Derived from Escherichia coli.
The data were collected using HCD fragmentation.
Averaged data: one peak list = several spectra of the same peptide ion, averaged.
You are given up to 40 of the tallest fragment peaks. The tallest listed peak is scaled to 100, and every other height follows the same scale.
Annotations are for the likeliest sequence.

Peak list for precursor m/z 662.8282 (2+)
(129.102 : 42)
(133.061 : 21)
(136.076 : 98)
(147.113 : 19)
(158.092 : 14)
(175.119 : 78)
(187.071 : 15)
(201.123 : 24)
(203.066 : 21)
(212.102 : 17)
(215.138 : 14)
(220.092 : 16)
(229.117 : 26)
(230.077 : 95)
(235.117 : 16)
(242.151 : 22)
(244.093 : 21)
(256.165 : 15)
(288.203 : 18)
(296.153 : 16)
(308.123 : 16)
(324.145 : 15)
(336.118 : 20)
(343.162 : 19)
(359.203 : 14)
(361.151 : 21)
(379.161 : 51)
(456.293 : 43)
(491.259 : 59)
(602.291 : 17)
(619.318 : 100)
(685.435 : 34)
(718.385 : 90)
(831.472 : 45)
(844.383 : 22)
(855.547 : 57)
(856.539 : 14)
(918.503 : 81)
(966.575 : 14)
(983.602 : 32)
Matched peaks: y1 175.119, y5 491.259, y6 619.318, y7 718.385, y8 831.472, y9 918.503, b2 187.071, b3 244.093, y1-NH3 158.092, y6-NH3 602.291, int. SL 201.123, int. GYS 308.123, int. N[+0.9840]GY 336.118, imm. Y 136.076
Proposed sequence: AN[+0.9840]GYSLVQGSTAR, firm, 99%
PTMs: deamidation on N2